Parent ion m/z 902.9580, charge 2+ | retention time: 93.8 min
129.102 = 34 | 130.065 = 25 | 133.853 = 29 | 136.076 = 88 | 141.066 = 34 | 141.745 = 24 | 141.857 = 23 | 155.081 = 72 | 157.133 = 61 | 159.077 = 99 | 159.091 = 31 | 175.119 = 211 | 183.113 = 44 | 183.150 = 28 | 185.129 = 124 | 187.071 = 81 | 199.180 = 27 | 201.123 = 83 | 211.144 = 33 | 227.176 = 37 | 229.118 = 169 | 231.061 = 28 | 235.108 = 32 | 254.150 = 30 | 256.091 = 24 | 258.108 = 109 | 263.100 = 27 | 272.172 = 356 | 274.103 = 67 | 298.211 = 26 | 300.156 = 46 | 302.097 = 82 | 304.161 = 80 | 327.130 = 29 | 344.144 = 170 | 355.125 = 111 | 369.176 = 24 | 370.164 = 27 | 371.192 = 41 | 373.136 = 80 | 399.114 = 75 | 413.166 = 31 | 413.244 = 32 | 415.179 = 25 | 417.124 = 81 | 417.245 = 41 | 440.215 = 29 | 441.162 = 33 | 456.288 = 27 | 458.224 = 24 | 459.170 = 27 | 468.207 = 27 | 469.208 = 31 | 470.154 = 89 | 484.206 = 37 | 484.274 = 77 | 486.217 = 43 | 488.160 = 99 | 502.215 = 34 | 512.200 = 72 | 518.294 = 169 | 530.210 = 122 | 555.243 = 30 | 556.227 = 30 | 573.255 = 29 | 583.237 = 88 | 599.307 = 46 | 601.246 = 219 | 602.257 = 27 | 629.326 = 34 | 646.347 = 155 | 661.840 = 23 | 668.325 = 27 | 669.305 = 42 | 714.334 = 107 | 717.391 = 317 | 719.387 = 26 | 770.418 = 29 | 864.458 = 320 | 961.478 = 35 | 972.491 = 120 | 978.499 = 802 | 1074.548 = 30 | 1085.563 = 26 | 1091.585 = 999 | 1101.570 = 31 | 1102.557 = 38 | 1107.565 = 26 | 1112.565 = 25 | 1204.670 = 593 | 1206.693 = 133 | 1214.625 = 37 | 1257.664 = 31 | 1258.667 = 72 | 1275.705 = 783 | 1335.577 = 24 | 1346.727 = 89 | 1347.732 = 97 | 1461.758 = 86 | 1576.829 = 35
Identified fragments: internal AL-CO = 157.133; internal N[+0.9840]A-CO = 159.077; y1 = 175.119; internal AL = 185.129; internal N[+0.9840]A = 187.071; internal LL-CO = 199.180; a2 = 201.123; internal LL = 227.176; b2 = 229.118; internal DD = 231.061; internal N[+0.9840]AA = 258.108; internal ALL = 298.211; internal DN[+0.9840]A = 302.097; y2 = 304.161; b3 = 344.144; internal N[+0.9840]AAL = 371.192; internal DN[+0.9840]AA = 373.136; internal DDN[+0.9840]A = 417.124; y3 = 417.245; b4-H2O = 441.162; b4 = 459.170; a5 = 502.215; b5-H2O = 512.200; y4 = 518.294; b5 = 530.210; a6 = 573.255; b6-H2O = 583.237; b6 = 601.246; y5-NH3 = 629.326; y5 = 646.347; b7 = 714.334; y6 = 717.391; y7 = 864.458; y8-NH3 = 961.478; y8 = 978.499; y9-NH3 = 1074.548; y9 = 1091.585; y10 = 1204.670; y11-NH3 = 1258.667; y11 = 1275.705; y12 = 1346.727; y12 13C = 1347.732; y13 = 1461.758
Top hit: LDDN[+0.9840]AALLNFAQTLER, 0.99
Elemental formula: C78H125N21O28; Intensity explained: 72%; Backbone bonds with an ion: 14 of 15; Protein: Isocitrate dehydrogenase [NADP] (Pden_2961, A1B6A1); Residues whose order the peaks leave open: L1-D2

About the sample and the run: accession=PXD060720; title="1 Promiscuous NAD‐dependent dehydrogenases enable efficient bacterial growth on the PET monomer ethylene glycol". Sampled organism(s): Paracoccus denitrificans SD1. The sample: material: cells. Proteins were proteolysed with trypsin. Fragmentation by HCD; spectra measured on Orbitrap Exploris 480.